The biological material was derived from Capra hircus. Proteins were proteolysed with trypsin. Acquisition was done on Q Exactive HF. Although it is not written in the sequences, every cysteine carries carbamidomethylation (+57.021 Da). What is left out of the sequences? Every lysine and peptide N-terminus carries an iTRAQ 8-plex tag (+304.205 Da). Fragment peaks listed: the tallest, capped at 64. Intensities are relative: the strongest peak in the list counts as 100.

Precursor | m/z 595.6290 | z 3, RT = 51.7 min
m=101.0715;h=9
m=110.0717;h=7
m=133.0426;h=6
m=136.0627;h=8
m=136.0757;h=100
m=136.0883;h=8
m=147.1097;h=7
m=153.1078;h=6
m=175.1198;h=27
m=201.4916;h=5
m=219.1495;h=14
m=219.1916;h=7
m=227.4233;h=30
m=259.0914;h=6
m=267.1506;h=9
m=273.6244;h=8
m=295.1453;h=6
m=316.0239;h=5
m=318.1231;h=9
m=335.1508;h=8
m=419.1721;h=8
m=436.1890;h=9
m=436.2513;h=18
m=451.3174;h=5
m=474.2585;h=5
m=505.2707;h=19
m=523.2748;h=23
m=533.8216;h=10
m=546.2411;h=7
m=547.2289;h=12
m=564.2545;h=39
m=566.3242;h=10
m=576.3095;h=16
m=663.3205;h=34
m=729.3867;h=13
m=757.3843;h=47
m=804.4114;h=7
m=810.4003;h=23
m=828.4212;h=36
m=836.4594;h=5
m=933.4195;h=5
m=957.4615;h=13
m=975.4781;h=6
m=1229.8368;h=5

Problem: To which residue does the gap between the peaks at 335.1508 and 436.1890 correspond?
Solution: The difference is 101.0382, which corresponds to threonine (T), residue mass 101.0477.

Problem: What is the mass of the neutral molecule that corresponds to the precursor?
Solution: The expression (m/z − 1.00728) × 3 evaluates to 1783.865 Da.

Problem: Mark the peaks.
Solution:
ion	m/z
y1	175.1198
y2	335.1508
y3	436.1890
y4	564.2545
y5	663.3205
y6	810.4003
y7	957.4615
b1	436.2513
b2	523.2748
b4	757.3843
b5	828.4212
b6	975.4781
y2-NH3	318.1231
y3-NH3	419.1721
y4-H2O	546.2411
y4-NH3	547.2289
y4-H2O^2	273.6244
b2-H2O	505.2707
b3-H2O	576.3095
a3	566.3242
a4	729.3867
internal-FF-CO	267.1506
internal-FF	295.1453
imm. Q	101.0715
imm. C(cam)	133.0426
imm. Y	136.0757

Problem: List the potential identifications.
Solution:
1. MSAYAFFVQTCR | 0.99